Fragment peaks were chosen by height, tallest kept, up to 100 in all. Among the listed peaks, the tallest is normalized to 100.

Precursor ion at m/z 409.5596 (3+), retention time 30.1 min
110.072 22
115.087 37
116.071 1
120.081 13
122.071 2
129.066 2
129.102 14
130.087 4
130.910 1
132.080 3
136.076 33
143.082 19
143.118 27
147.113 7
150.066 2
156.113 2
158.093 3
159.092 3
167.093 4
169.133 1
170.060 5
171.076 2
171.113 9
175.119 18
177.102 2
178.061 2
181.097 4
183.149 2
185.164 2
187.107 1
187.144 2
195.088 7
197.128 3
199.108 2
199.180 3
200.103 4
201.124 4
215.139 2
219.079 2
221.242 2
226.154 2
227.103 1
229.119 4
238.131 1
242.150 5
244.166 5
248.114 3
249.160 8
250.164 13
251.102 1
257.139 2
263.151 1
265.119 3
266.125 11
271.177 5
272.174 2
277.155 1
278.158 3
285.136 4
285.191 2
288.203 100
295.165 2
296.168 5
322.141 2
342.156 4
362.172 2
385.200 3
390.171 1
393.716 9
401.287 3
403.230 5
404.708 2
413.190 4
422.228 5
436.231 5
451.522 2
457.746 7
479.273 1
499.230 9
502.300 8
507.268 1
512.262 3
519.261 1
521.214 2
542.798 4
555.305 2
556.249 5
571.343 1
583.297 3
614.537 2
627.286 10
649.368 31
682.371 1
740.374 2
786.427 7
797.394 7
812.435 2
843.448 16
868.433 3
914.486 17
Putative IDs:
1. AAGIAGHFVDIR (confidence 99%)
Modified residues: none | Elemental formula: C55H87N17O15 | Monoisotopic mass: 1225.6568 Da | Precursor error: +0.2 ppm | Explained intensity: 66% | Protein: 3-isopropylmalate dehydratase (LEU1, P07264) | Location: 466-477 | Protein's organism: Saccharomyces cerevisiae
Peak assignments: imm H = 110.07 | a2 = 115.09 | imm F = 120.08 | internal-AG = 129.07 | b2 = 143.08 | internal-GI-CO = 143.12 | y1-NH3 = 158.09 | internal-GH-CO = 167.09 | internal-GI = 171.11 | y1 = 175.12 | internal-GH = 195.09 | b3 = 200.10 | internal-DI-CO = 201.12 | internal-DI = 229.12 | internal-AGI = 242.15 | internal-HF-CO = 257.14 | internal-AGH = 266.13 | y2-NH3 = 271.18 | internal-HF = 285.14 | y2 = 288.20 | internal-GHF = 342.16 | internal-FVD = 362.17 | y6-NH3++ = 385.20 | y6++ = 393.72 | y3 = 403.23 | internal-AGHF = 413.19 | y7++ = 422.23 | y8++ = 457.75 | internal-HFVD = 499.23 | y4 = 502.30 | y10++ = 542.80 | y5 = 649.37 | y6 = 786.43 | y7 = 843.45 | y8 = 914.49

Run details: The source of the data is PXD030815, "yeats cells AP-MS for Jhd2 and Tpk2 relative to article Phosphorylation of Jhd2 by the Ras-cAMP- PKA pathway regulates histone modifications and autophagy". Organism: Saccharomyces cerevisiae. Sample details: material: affinity-purified protein complexes from cell lysate; medium: YPD rich medium; time: grown to OD600 1.0; extract: anti-FLAG or IgG bead affinity purification, on-bead trypsin digest. The proteins underwent trypsin digestion. Spectra from Q Exactive HF, fragmentation method HCD.